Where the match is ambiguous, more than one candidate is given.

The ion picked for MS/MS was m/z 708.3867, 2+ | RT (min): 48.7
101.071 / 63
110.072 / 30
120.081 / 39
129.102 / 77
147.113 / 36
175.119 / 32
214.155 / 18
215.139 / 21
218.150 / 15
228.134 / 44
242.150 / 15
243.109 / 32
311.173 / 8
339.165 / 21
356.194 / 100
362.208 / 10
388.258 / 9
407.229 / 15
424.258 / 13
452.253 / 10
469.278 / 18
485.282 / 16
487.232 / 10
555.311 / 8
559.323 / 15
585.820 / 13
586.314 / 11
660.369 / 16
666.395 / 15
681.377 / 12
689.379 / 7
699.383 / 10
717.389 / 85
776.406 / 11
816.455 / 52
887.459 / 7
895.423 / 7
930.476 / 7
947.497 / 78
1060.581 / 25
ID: LNQIMVGTGNGLAK
ID confidence: 99%
Not ruled out: -
Modifications: none
Elemental formula: C60H106N18O19S
Monoisotopic mass: 1414.7602 Da
Error: -1.0 ppm
Matched intensity: 77%
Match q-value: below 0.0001
From protein: WD repeat-containing protein 70 (Wdr70, Q3TWF6)
Protein positions: 486-499
Species: Mus musculus
Neutral mass: 1414.759 Da
Stretches of unproven order: L1-N2, G9-N10, G11-L12
Annotation: imm(Q) at 101.071 | y1-H2O at 129.102 | y1 at 147.113 | internal QI-CO at 214.155 | y2 at 218.150 | b2 at 228.134 | internal QI at 242.150 | internal NQ at 243.109 | b3-NH3 at 339.165 | b3 at 356.194 | y4 at 388.258 | b4-NH3 at 452.253 | b4 at 469.278 | internal NQIM at 487.232 | y6 at 559.323 | y12-H2O^2 at 585.820 | y12-NH3^2 at 586.314 | y7 at 660.369 | b6-H2O at 681.377 | b6 at 699.383 | y8 at 717.389 | y9 at 816.455 | y10-NH3 at 930.476 | y10 at 947.497 | y11 at 1060.581

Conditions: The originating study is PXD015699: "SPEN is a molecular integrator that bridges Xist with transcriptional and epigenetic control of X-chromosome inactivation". Material from Mus musculus was analysed. Conditions of this sample: material: nuclear extract; extract: GFP-trap immunoprecipitate. The digest was prepared with trypsin. For these measurements the instrument was Q Exactive HF-X and fragmentation was done by HCD.